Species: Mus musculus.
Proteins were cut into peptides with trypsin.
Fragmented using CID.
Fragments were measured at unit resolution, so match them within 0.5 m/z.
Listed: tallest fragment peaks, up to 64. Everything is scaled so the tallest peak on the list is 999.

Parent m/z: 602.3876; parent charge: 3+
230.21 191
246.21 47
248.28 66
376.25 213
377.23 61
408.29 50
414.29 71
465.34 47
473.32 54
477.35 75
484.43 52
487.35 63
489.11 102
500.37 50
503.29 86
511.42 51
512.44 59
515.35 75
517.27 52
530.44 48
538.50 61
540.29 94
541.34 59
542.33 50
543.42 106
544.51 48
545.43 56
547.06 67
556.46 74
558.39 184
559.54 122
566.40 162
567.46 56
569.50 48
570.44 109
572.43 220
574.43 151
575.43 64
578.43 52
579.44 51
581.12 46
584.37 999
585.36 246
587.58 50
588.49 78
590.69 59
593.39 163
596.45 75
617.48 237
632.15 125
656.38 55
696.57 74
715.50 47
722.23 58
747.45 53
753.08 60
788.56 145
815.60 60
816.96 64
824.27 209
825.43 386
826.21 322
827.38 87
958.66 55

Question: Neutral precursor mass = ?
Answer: The value is 1804.141 Da, the product of (m/z − 1.00728) and 3.

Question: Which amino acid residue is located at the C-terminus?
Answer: Lysine [K].

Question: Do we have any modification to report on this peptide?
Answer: Yes, list a TMT 6/10/11-plex tag on the N-terminus, a TMT 6/10/11-plex tag on K7 and a TMT 6/10/11-plex tag on K10.

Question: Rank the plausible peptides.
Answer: [TMT6plex]-AIELGYK[TMT6plex]PVK[TMT6plex] - confident

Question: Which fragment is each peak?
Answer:
376.25 → y1
377.23 → y1 isotope
414.29 → b2
515.35 → a3
543.42 → b3
544.51 → b3 isotope
547.06 → y5++
572.43 → y3
617.48 → b7++
632.15 → y7++
656.38 → b4
696.57 → y8++
715.50 → b9++
753.08 → y9++